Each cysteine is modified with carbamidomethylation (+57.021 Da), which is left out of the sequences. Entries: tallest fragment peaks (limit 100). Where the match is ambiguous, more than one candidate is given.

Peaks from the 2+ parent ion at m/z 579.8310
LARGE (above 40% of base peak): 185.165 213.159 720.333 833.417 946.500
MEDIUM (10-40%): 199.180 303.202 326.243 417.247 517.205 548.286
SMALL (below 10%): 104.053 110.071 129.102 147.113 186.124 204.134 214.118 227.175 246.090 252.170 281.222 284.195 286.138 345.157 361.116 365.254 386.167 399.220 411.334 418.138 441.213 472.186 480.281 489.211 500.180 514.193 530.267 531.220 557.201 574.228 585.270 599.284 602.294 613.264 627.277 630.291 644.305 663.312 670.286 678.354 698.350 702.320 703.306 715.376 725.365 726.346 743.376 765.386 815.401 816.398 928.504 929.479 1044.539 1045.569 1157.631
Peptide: IVLLGDMNVGK
ID confidence: 99%
Modifications: none | Formula: C51H91N13O15S | Precursor error: -0.3 ppm | Observed mass: 1157.647 Da
Explained peaks:
104.053	immonium M
129.102	y1-H2O+
147.113	y1+
185.165	a2+
186.124	y2-H2O+
199.180	internal-LL-CO
204.134	y2+
213.159	b2+
214.118	internal-NV
227.175	internal-LL
246.090	internal-MN
284.195	internal-LLG
286.138	internal-LGD
303.202	y3+
326.243	b3+
345.157	internal-MNV
361.116	internal-DMN
399.220	internal-LLGD
417.247	y4+
418.138	internal-GDMN
548.286	y5+
663.312	y6+
702.320	y7-H2O+
703.306	y7-NH3+
720.333	y7+
815.401	y8-H2O+
816.398	y8-NH3+
833.417	y8+
929.479	y9-NH3+
946.500	y9+
1045.569	y10+

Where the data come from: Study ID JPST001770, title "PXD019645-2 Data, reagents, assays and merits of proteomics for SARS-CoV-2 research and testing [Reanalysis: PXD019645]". Digestion was done with trypsin. Recorded on Orbitrap Fusion Lumos.